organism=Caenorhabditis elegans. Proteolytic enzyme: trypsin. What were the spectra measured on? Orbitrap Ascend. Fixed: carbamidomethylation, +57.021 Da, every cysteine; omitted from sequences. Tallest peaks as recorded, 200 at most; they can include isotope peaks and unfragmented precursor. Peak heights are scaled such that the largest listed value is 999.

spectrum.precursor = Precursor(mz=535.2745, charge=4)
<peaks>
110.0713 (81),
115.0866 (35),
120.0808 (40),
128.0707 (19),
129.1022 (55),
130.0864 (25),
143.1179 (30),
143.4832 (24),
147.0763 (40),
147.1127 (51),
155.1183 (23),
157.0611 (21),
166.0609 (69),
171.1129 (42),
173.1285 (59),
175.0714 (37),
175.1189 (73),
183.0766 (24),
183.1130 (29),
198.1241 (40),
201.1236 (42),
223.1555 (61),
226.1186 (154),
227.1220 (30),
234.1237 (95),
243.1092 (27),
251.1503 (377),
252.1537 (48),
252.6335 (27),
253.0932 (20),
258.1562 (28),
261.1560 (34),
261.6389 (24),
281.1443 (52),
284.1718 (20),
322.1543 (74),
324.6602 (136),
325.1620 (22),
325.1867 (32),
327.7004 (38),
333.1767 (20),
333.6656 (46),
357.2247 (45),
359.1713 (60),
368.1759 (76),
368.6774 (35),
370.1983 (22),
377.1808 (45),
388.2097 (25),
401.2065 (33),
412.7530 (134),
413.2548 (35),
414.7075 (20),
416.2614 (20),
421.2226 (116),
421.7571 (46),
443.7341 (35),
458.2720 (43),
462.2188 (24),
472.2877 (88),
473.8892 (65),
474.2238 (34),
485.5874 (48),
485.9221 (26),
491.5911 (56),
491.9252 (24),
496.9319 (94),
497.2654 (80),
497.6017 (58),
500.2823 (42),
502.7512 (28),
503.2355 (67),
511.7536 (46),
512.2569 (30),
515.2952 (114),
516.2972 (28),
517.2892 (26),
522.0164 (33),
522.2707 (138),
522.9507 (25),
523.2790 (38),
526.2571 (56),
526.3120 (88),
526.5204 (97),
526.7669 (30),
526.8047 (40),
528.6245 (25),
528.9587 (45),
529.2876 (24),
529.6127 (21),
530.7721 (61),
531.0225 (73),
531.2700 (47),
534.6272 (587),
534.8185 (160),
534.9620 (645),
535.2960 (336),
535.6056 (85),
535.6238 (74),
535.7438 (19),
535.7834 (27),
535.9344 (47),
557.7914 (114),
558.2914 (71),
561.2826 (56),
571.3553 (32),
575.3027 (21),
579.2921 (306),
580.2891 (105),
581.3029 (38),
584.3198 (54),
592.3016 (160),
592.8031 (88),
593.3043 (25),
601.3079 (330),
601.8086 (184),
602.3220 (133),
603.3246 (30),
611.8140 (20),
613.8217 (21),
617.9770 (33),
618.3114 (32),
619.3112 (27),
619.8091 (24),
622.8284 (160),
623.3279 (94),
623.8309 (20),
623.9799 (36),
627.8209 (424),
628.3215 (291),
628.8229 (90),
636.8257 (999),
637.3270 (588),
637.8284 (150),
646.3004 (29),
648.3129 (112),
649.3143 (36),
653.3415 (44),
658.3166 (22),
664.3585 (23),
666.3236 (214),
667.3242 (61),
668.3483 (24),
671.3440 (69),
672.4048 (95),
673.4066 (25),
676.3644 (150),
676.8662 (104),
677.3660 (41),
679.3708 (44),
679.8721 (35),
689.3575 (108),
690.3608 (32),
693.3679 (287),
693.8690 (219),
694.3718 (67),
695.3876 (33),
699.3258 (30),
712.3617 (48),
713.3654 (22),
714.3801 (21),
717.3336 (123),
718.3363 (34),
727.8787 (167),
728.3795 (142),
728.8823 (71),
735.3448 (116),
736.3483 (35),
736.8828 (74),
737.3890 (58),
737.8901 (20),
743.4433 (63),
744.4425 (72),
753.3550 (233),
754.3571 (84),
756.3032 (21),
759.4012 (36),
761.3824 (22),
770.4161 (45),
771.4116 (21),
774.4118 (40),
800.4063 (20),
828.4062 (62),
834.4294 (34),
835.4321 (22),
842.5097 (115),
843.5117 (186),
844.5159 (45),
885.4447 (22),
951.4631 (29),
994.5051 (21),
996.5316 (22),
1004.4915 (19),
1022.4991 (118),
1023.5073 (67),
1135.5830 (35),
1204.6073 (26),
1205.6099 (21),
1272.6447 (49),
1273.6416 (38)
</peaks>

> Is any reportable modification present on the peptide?
Yes, specifically oxidation on M18.

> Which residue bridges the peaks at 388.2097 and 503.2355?
Spacing 115.0258 -> aspartate (D), residue mass 115.0269.

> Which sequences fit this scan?
1. LHHDVRQIDSALSSGTVM(+15.99)R, high, 99%

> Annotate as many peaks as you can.
175.1189 (y(1)), 322.1543 (y(2)), 421.2226 (y(3)), 522.2707 (y(4)), 261.6389 (y(4)++), 579.2921 (y(5)), 666.3236 (y(6)), 333.6656 (y(6)++), 753.3550 (y(7)), 377.1808 (y(7)++), 251.1503 (b(2)), 388.2097 (b(3)), 503.2355 (b(4)), 443.7341 (b(7)++), 500.2823 (b(8)++), 557.7914 (b(9)++), 601.3079 (b(10)++), 401.2065 (b(10)+++), 1272.6447 (b(11)), 636.8257 (b(11)++), 693.3679 (b(12)++), 736.8828 (b(13)++), 491.5911 (b(13)+++), 258.1562 (y(2)-CH4SO), 357.2247 (y(3)-CH4SO), 458.2720 (y(4)-CH4SO), 252.6335 (y(4)-H2O++), 515.2952 (y(5)-CH4SO), 561.2826 (y(5)-H2O), 281.1443 (y(5)-H2O++), 602.3220 (y(6)-CH4SO), 648.3129 (y(6)-H2O), 324.6602 (y(6)-H2O++), 689.3575 (y(7)-CH4SO), 735.3448 (y(7)-H2O), 368.1759 (y(7)-H2O++), 1004.4915 (y(18)-NH3++), 370.1983 (b(3)-H2O), 592.3016 (b(10)-H2O++), 627.8209 (b(11)-H2O++), 727.8787 (b(13)-H2O++), 223.1555 (a(2)), 530.7721 (p-H2O++++), 531.0225 (p-NH3++++), 713.3654 (p+++), 147.0763 (int. SS-CO), 157.0611 (int. SS-H2O), 173.1285 (int. LS-CO), 175.0714 (int. SS), 183.1130 (int. LS-H2O), 201.1236 (int. LS), 253.0932 (int. HD), 110.0713 (immonium H), 252.1537 (b(2) iso1), 325.1620 (y(6)-H2O++ iso1), 368.6774 (y(7)-H2O++ iso1), 491.9252 (b(13)+++ iso1), 516.2972 (y(5)-CH4SO iso1), 523.2790 (y(4) iso1), 531.2700 (p-NH3++++ iso1), 558.2914 (b(9)++ iso1), 592.8031 (b(10)-H2O++ iso1), 593.3043 (b(10)-H2O++ iso2), 601.8086 (b(10)++ iso1), 603.3246 (y(6)-CH4SO iso1), 628.3215 (b(11)-H2O++ iso1), 628.8229 (b(11)-H2O++ iso2), 637.3270 (b(11)++ iso1), 637.8284 (b(11)++ iso2), 649.3143 (y(6)-H2O iso1), 667.3242 (y(6) iso1), 690.3608 (y(7)-CH4SO iso1), 693.8690 (b(12)++ iso1), 694.3718 (b(12)++ iso2), 728.3795 (b(13)-H2O++ iso1), 728.8823 (b(13)-H2O++ iso2), 736.3483 (y(7)-H2O iso1), 737.3890 (b(13)++ iso1), 737.8901 (b(13)++ iso2), 754.3571 (y(7) iso1), 1273.6416 (b(11) iso1)

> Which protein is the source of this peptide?
Condensin complex subunit dpy-26 (dpy-26, G5EGE9), residues 115 to 133.